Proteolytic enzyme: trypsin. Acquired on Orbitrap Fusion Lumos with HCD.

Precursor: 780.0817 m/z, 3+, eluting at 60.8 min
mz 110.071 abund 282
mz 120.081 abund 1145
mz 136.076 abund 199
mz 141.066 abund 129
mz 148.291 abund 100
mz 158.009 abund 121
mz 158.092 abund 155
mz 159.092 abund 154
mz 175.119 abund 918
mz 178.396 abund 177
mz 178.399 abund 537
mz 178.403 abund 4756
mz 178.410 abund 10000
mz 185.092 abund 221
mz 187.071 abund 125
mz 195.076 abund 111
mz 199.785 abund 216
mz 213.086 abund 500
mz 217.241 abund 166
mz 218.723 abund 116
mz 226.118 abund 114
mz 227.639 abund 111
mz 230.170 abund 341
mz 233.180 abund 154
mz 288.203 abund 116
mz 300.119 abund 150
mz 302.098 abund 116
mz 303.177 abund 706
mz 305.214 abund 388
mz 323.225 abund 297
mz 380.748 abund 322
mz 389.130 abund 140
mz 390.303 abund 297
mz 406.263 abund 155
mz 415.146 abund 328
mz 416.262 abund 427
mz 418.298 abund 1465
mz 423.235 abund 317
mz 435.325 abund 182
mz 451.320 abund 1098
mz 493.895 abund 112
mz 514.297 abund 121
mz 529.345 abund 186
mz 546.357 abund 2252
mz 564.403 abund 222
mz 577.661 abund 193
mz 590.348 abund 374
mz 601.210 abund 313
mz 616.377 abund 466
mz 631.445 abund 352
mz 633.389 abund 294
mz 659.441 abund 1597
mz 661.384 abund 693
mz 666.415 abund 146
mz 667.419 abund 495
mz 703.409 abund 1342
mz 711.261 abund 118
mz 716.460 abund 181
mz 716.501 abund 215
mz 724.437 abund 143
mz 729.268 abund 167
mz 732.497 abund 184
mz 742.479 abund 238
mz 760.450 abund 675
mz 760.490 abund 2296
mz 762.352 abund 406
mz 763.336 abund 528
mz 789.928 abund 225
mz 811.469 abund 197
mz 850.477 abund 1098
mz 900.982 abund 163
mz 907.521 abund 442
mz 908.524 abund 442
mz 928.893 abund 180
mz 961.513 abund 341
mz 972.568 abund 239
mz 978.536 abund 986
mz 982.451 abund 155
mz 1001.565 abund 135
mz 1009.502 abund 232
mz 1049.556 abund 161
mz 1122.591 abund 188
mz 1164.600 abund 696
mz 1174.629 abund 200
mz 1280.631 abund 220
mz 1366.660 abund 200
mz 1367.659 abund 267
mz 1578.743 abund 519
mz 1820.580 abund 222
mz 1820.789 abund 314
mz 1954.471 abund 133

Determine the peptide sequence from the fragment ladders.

The neutral mass calculated from the precursor m/z 780.0817 and charge 3+ is 2337.223 Da.

y series | from C-terminus | start H2O + H+ (19.018):
y1 175.119: +156.101 = R
y2 303.177: +128.058 = Q
y3 416.262: +113.085 = L/I
y4 529.345: +113.083 = L/I
y5 616.377: +87.032 = S
y6 703.409: +87.032 = S
y7 850.477: +147.068 = F
y8 978.536: +128.059 = Q
y(n) 1164.600: +186.064 = maybe W, or A + D, or E + G; order not shown
y(n) 1366.660: +202.060 = maybe A + M, or D + S; order not shown
y(n) 1578.743: +212.083 = maybe D + P; order not shown
The last y ion falls 759.49 short of MH+, which corresponds to a stretch that the mass alone does not identify

Start at 1.007 (a proton) and follow the b series from the N-terminus:
b1 418.298: +417.291 = L/I with the terminal +304.21
b2 546.357: +128.059 = Q
b3 659.441: +113.084 = L/I
b4 760.490: +101.049 = T
b6 972.568: +212.078 = maybe D + P; order not shown
b8 1174.629: +202.061 = maybe A + M, or D + S; order not shown

These steps get as far as [+304.2071]-LQLT<212.078><202.061><186.064>QFSSLLQR, leaving the gaps open. L is written for L/I.

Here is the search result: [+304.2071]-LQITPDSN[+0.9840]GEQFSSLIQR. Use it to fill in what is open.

PD weighs 212.080, for the gap of 212.078.
SN[+0.9840] weighs 202.059, for the gap of 202.061.
GE weighs 186.064, for the gap of 186.064.
Total: 2337.214 Da calculated, 2337.223 Da from the precursor.

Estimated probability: 98%
Assignments: F immonium 120.081; y1-NH3 158.092; y1 175.119; internal-PDS 300.119; internal-N[+0.9840]GE 302.098; y2 303.177; tag ion 305.214; internal-SN[+0.9840]GE 389.130; a1 390.303; internal-PDSN[+0.9840] 415.146; y3 416.262; b1 418.298; y4 529.345; b2 546.357; internal-PDSN[+0.9840]GE 601.210; y5 616.377; a3 631.445; b3 659.441; y6 703.409; a4 732.497; b4-H2O 742.479; b4 760.490; y7 850.477; y8-NH3 961.513; b6 972.568; y8 978.536; y10 1164.600; b8 1174.629; y12 1366.660; y12 iso1 1367.659; y14 1578.743